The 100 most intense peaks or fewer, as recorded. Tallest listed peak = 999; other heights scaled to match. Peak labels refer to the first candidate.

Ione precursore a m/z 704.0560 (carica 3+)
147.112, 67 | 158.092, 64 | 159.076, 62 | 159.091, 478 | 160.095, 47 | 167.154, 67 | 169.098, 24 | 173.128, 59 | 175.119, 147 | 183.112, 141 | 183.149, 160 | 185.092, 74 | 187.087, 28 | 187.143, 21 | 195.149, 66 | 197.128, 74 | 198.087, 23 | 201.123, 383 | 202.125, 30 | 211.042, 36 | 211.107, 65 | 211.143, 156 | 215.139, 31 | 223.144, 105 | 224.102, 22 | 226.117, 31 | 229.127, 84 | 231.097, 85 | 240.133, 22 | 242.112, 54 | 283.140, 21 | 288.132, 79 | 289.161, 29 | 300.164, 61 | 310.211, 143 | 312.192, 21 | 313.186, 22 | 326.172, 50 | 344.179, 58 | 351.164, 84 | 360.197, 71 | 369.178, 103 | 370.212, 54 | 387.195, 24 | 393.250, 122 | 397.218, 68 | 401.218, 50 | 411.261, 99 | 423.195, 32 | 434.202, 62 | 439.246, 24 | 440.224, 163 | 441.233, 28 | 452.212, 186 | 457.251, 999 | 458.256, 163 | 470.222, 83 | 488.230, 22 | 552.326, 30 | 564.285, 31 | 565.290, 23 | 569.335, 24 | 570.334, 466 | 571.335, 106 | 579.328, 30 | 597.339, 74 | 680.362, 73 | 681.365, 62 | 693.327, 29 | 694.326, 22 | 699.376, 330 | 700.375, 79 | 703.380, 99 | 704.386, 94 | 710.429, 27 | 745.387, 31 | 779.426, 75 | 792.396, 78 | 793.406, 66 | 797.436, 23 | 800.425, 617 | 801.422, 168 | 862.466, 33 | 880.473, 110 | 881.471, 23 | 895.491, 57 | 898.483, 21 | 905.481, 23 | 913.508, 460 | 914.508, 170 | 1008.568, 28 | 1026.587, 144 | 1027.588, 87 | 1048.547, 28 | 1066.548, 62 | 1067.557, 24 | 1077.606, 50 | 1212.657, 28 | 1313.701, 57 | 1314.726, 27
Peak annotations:
- 175.119: y1
- 289.161: y3
- 360.197: y4
- 457.251: y5
- 229.127: y5^2+
- 570.334: y6
- 699.376: y7
- 800.425: y8
- 913.508: y9
- 1026.587: y10
- 1212.657: y11
- 1313.701: y12
- 488.230: b5
- 797.436: b8
- 898.483: b9
- 158.092: y1-NH3
- 440.224: y5-NH3
- 895.491: y9-H2O
- 1008.568: y10-H2O
- 211.107: b2-H2O
- 369.178: b4-H2O
- 470.222: b5-H2O
- 680.362: b7-H2O
- 779.426: b8-H2O
- 880.473: b9-H2O
- 1066.548: b10-H2O
- 201.123: a2
- 159.076: internal GT
- 169.098: internal PA
- 183.149: internal PI-CO
- 187.143: internal LT-CO
- 197.128: internal LT-H2O
- 211.143: internal PI
- 215.139: internal LT
- 226.117: internal PAG
- 231.097: internal TE
- 283.140: internal PAGG
- 288.132: internal TW
- 310.211: internal PIV
- 312.192: internal TPI
- 326.172: internal LTE-H2O
- 344.179: internal LTE
- 401.218: internal TWL
- 411.261: internal TPIV
- 441.233: internal TEIP
- 597.339: internal PIVTW
- 159.091: imm. W
- 160.095: imm. W 13C
- 202.125: a2 13C
- 458.256: y5 13C
- 571.335: y6 13C
- 681.365: b7-H2O 13C
- 700.375: y7 13C
- 801.422: y8 13C
- 881.471: b9-H2O 13C
- 914.508: y9 13C
- 1027.588: y10 13C
- 1067.557: b10-H2O 13C
First choice: EVGTTPIVTWLLTEIPAGGR (confident, 99%)
Modifications: none
Error: -0.4 ppm
Share of listed intensity explained: 77%
Order not fixed by the main ion series: E1-T5, P6-V8

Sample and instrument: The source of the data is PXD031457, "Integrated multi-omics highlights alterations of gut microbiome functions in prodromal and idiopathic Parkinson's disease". Protease used: trypsin. Which instrument? Q Exactive HF.